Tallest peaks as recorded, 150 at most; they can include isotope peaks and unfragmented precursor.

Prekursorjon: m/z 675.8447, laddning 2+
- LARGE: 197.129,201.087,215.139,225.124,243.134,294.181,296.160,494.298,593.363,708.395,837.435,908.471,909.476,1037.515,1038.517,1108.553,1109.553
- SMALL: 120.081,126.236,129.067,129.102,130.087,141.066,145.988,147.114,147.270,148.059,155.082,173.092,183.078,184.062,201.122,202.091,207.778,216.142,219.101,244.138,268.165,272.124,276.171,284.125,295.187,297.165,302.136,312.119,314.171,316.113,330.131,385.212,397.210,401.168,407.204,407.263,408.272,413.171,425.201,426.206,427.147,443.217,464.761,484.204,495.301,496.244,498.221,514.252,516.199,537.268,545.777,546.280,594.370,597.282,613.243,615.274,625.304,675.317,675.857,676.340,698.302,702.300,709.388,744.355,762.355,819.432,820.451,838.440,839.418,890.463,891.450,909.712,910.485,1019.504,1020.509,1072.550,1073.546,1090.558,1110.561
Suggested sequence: ELAEAEDVSIFK
Match probability: 0.99
Precursor mass error: +2.5 ppm
Backbone bonds with an ion: 10 of 11
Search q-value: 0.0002
Measured neutral mass: 1349.675 Da
Identified fragments:
mz,ion
215.139,a2+
908.471,y8+
1108.553,y10+
201.087,internal AE
1037.515,y9+
243.134,b2+
837.435,y7+
909.476,y8+ iso1
1109.553,y10+ iso1
708.395,y6+
294.181,y2+
494.298,y4+
296.160,b3-H2O+
1038.517,y9+ iso1
593.363,y5+
225.124,b2-H2O+
838.440,y7+ iso1
1019.504,y9-H2O+
173.092,internal AE-CO
425.201,b4-H2O+
272.124,internal AEA
314.171,b3+
216.142,a2+ iso1
147.114,y1+
407.263,y3+
496.244,b5-H2O+
495.301,y4+ iso1
1020.509,y9-H2O+ iso1
443.217,b4+
594.370,y5+ iso1
819.432,y7-H2O+
244.138,b2+ iso1
295.187,y2+ iso1
330.131,internal EAE
130.087,y1-NH3+
890.463,y8-H2O+
297.165,b3-H2O+ iso1
129.102,y1-H2O+
202.091,internal AE iso1
120.081,F immonium
316.113,internal AED
910.485,y8+ iso2
426.206,b4-H2O+ iso1
276.171,y2-H2O+
1110.561,y10+ iso2
201.122,internal SI
891.450,y8-NH3+
401.168,internal AEAE
545.777,y10-H2O++
284.125,internal DVS-H2O
514.252,b5+
546.280,y10-H2O++ iso1
312.119,internal EAE-H2O
302.136,internal DVS
183.078,internal AE-H2O

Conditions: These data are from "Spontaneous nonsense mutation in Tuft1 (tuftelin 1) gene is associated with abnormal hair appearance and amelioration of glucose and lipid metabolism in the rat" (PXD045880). The biological source of the sample is Rattus norvegicus. The proteins underwent trypsin digestion. Tandem mass spectra were obtained on Orbitrap Exploris 480 by means of HCD fragmentation.